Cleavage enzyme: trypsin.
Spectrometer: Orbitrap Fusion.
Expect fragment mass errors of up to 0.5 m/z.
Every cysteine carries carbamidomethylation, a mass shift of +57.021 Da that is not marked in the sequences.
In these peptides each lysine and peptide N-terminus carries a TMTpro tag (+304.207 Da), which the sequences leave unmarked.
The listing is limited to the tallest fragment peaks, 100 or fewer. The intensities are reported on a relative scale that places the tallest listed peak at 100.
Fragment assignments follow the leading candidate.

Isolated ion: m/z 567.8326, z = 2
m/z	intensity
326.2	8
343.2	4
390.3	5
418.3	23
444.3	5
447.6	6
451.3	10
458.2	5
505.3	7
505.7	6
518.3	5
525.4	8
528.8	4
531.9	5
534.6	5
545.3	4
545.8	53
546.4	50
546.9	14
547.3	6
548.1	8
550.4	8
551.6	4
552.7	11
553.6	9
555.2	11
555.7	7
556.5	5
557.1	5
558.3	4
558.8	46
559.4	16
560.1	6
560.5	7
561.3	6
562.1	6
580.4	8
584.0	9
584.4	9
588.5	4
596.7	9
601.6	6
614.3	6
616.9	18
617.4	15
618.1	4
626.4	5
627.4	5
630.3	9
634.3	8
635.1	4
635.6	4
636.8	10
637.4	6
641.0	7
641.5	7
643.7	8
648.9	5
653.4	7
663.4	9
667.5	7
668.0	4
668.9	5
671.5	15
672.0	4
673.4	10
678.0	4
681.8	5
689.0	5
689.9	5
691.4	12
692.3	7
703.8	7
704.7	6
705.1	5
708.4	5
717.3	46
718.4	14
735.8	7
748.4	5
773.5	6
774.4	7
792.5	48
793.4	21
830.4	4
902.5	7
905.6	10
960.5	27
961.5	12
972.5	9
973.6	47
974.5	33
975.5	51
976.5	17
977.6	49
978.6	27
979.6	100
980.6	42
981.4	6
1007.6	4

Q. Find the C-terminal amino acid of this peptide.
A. Arginine, i.e. R.

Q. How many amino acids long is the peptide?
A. Length: 7 residues.

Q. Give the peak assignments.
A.
ion	m/z
y3	343.2
y4	444.3
y5	630.3
y6	717.3
b1	418.3
b2	505.3
b3	691.4
b4	792.5
b6	960.5
y3-NH3	326.2
b3-H2O	673.4
b4-H2O	774.4
a1	390.3
a3	663.4
p-H2O 2+	558.8
b3 M+1	692.3
y6 M+1	718.4
b4 M+1	793.4
b6 M+1	961.5

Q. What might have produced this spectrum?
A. LSWTPAR
Probability correct: 95%
Competing matches: n/a

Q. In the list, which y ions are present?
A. y3, y4, y5 and y6.

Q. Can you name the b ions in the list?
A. b1, b2, b3, b4 and b6.